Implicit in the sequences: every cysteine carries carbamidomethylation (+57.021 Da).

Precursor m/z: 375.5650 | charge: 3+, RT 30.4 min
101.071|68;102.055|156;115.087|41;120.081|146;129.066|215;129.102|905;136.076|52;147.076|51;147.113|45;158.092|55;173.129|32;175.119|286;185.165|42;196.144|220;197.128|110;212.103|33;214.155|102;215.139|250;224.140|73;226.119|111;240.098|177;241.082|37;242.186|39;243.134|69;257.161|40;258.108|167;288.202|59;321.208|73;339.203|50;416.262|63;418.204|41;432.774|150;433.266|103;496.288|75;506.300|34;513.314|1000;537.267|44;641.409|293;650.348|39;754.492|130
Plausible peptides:
#1 LEQIKPQLR | 99%
Modified residues: none | Formula: C50H89N15O14 | Calculated mass: 1123.6713 Da | Mass error: +1.6 ppm | Explained intensity: 58% | Backbone bonds with an ion: 8 of 8 | From protein: Carbamoyl phosphate synthase large chain (carB, Q31QC6) | Position in protein: 420-428
Interpreted peaks:
175.12: y_1
288.20: y_2
416.26: y_3
513.31: y_4
257.16: y_4^2+
641.41: y_5
321.21: y_5^2+
754.49: y_6
506.30: y_8^2+
243.13: b_2
158.09: y_1-NH3
496.29: y_4-NH3
433.27: y_7-NH3^2+
215.14: a_2
226.12: internal-PQ
240.10: internal-EQ-H2O
242.19: internal-IK
258.11: internal-EQ
339.20: internal-PQL
101.07: Imm-Q
102.06: Imm-E

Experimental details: Derived from Synechococcus elongatus PCC 7942 = FACHB-805. The study examines how thylakoid membranes and photosynthetic complexes are formed in the cyanobacterium Synechococcus elongatus PCC 7942. Thylakoid biogenesis was modulated by light: cultures were grown 14 days under growth light or high light, then the high-light culture was moved to low light for 5 days. Thylakoid membrane proteomes were compared across these stages by label-free quantification. Sample conditions: strain: PCC 7942; material: isolated thylakoid membranes; genotype: wild type; medium: BG11; treatment: growth light (40 µmol photons m-2 s-1); time: 14 days. Protease: trypsin. Note that the instrument was Q Exactive.